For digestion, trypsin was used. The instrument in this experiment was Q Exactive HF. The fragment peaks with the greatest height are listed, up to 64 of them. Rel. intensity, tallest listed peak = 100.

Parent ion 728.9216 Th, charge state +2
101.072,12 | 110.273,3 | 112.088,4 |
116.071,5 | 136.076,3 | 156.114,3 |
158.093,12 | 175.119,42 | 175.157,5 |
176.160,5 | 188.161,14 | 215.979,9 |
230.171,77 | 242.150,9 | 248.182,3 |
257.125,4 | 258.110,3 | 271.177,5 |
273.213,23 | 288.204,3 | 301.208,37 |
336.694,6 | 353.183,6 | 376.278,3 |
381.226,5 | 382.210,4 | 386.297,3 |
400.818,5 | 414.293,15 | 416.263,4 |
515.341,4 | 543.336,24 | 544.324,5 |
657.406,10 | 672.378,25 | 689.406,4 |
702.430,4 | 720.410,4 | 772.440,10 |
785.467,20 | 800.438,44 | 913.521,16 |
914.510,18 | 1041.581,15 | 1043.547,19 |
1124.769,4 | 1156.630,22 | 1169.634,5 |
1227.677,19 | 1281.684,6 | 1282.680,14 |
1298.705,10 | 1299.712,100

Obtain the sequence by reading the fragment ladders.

Neutral mass 1455.829 Da (precursor m/z 728.9216, 2+).

The y series goes from the C-terminus, and its starting value is water plus a proton (19.018):
y1 175.119: +156.101 = R
y2 288.204: +113.085 = L/I
y3 416.263: +128.059 = Q
y4 544.324: +128.061 = Q
y5 657.406: +113.082 = L/I
y6 785.467: +128.061 = Q
y7 914.510: +129.043 = E
y8 1043.547: +129.037 = E
y9 1156.630: +113.083 = L/I
The gap from the last y ion to the whole peptide (MH+) is 300.21, which corresponds to A with the terminal +229.16

b series from the N-terminal end, starting value H+ (1.007):
b1 301.208: +300.201 = A with the terminal +229.16
b2 414.293: +113.085 = L/I
b3 543.336: +129.043 = E
b4 672.378: +129.042 = E
b5 800.438: +128.060 = Q
b6 913.521: +113.083 = L/I
b7 1041.581: +128.060 = Q
b8 1169.634: +128.053 = Q
From the last b ion up to MH+ less water: 269.19 = a gap that may be L/I + R (this step gives no order)

The peptide in the match is [TMT6plex]-ALEEQLQQIR, at 1455.825 Da by calculation. Note that the steps do not separate L from I.

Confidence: 0.99
Labelled peaks:
101.072	imm(Q)
112.088	imm(R-NH3)
158.093	y1-NH3
175.119	y1
230.171	tag ion
242.150	internal-QL
257.125	internal-QQ
258.110	internal-EQ
271.177	y2-NH3
273.213	a1
288.204	y2
301.208	b1
386.297	a2
414.293	b2
416.263	y3
515.341	a3
543.336	b3
544.324	y4
657.406	y5
672.378	b4
720.410	p-NH3++
772.440	a5
785.467	y6
800.438	b5
913.521	b6
914.510	y7
1041.581	b7
1043.547	y8
1156.630	y9
1169.634	b8